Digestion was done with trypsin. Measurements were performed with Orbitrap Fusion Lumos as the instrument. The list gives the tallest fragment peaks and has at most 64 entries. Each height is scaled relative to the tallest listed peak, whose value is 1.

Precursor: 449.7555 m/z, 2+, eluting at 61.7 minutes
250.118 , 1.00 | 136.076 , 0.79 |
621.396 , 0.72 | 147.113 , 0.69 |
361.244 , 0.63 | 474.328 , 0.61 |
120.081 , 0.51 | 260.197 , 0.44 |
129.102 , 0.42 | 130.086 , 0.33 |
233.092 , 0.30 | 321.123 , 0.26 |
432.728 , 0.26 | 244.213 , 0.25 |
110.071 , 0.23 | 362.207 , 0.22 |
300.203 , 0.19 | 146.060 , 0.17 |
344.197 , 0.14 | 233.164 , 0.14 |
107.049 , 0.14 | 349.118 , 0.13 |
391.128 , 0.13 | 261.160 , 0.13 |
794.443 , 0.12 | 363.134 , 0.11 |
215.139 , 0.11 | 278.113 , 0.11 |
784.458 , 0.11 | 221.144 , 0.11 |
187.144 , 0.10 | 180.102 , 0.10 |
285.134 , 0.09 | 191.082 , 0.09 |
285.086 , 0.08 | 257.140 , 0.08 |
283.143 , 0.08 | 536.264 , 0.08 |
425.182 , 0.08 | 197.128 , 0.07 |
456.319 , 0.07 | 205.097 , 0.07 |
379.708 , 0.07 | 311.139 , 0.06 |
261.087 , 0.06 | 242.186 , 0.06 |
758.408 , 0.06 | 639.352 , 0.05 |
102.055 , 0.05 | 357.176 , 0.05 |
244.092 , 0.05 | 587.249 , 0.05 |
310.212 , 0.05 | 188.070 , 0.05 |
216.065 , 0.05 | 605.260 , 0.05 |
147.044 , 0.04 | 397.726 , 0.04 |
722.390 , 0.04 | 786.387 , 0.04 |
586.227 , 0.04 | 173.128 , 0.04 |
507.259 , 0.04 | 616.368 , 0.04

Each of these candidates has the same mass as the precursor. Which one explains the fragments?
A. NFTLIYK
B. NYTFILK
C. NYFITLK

Option C, NYFITLK.

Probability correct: 99%
Matched peaks:
120.081 imm. F
129.102 y1-H2O
130.086 y1-NH3
136.076 imm. Y
147.113 y1
187.144 internal IT-CO
197.128 internal IT-H2O
215.139 internal IT
233.164 internal FI-CO
242.186 y2-H2O
250.118 a2
260.197 y2
261.087 b2-NH3
261.160 internal FI
278.113 b2
283.143 internal YF-CO
311.139 internal YF
344.197 internal FIT-H2O
361.244 y3
362.207 internal FIT
425.182 b3
456.319 y4-H2O
474.328 y4
621.396 y5
784.458 y6